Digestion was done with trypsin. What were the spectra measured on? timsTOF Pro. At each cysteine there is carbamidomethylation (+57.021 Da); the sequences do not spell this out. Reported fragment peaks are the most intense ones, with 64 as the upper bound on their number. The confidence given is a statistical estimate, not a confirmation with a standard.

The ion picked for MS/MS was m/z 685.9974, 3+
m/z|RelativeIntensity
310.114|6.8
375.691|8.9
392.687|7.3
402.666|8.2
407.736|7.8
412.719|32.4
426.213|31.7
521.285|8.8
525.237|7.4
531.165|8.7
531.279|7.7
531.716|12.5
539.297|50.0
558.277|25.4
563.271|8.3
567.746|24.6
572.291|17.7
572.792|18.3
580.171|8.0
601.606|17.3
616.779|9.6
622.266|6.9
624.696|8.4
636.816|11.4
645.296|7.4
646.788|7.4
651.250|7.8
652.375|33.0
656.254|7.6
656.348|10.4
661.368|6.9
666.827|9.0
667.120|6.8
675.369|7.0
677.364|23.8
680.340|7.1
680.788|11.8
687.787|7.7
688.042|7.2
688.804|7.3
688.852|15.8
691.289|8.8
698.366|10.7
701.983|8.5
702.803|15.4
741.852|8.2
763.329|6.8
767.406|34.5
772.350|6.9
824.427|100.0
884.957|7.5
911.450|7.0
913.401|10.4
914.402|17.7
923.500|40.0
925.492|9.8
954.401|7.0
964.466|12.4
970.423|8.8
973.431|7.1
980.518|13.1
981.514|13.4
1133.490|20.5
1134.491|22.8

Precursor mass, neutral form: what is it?
Neutral mass: 2054.970 Da; formula: (m/z − 1.00728) × 3.

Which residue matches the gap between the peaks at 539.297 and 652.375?
gap=113.078; residue=leucine or isoleucine (L/I); residue mass=113.084

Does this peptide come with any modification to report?
No reportable modification.

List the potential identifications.
GACLRPEEYGVGDLIHNR [99%]

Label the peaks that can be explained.
824.427 -> y7 | 539.297 -> y4 | 923.500 -> y8 | 767.406 -> y6 | 652.375 -> y5 | 412.719 -> y7++ | 426.213 -> y3 | 558.277 -> b5 | 1134.491 -> b10 isotope | 1133.490 -> b10 | 572.792 -> y10++ isotope | 572.291 -> y10++ | 702.803 -> b13++ | 981.514 -> y9 isotope | 980.518 -> y9 | 964.466 -> y16++ | 636.816 -> y11++ | 913.401 -> b8 | 616.779 -> b11++ | 375.691 -> y6-NH3++ | 521.285 -> y4-H2O | 645.296 -> b12++ | 392.687 -> b7++

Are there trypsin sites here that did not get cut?
No missed cleavages.

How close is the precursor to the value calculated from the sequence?
The theoretical m/z is 686.0058, which gives an error of -12.3 ppm.

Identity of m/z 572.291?
The ion observed at m/z 572.291 is y10++. It represents the last 10 residues (YGVGDLIHNR), charge 2+.

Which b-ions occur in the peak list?
b5, b7, b8, b10, b11, b12 and b13.